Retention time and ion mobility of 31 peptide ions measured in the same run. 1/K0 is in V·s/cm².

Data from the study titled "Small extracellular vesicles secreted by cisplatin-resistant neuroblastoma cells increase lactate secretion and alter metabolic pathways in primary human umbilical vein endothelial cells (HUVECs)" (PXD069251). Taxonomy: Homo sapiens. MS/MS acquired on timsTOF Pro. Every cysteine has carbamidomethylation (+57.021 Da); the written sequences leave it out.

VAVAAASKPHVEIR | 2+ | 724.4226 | 14.7 min | 1.074
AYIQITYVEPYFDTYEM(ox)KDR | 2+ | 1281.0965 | 43.8 min | 1.349
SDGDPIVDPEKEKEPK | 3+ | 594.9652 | 14.5 min | 0.852
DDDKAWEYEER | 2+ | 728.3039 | 17.9 min | 0.975
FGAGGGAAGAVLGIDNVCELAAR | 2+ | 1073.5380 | 44.6 min | 1.210
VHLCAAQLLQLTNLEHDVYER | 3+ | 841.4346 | 44.9 min | 1.075
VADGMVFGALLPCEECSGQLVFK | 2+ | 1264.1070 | 53.5 min | 1.298
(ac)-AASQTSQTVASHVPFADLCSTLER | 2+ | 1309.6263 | 44.9 min | 1.381
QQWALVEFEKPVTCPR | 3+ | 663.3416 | 36.7 min | 0.970
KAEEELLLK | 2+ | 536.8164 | 18.4 min | 0.879
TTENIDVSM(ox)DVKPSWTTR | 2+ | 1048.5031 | 27.5 min | 1.218
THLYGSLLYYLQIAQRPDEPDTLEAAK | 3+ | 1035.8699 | 47.3 min | 1.065
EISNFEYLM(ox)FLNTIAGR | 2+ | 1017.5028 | 56.0 min | 1.170
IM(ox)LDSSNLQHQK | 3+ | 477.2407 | 15.3 min | 0.760
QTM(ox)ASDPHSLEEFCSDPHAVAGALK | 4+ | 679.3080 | 29.5 min | 0.954
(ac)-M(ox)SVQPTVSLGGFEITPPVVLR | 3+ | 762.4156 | 57.8 min | 1.026
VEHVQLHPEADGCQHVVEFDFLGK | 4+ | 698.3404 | 33.8 min | 0.978
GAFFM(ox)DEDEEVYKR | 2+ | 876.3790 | 26.3 min | 1.096
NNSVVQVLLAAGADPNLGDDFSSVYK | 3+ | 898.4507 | 56.3 min | 0.986
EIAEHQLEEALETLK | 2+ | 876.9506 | 41.4 min | 1.145
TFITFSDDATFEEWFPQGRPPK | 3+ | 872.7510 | 50.6 min | 1.049
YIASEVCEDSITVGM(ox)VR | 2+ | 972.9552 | 32.1 min | 1.151
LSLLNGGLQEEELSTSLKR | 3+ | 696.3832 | 38.3 min | 0.939
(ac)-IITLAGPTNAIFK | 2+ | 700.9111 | 55.2 min | 0.985
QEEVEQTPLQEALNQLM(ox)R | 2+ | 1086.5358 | 48.6 min | 1.204
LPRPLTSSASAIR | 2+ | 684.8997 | 20.7 min | 1.007
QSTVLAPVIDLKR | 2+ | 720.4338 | 31.7 min | 1.031
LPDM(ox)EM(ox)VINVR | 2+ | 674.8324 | 26.5 min | 0.966
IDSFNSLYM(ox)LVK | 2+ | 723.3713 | 45.0 min | 1.028
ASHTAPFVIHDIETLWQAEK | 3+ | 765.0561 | 45.0 min | 0.915
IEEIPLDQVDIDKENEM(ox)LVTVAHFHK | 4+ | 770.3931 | 39.8 min | 1.013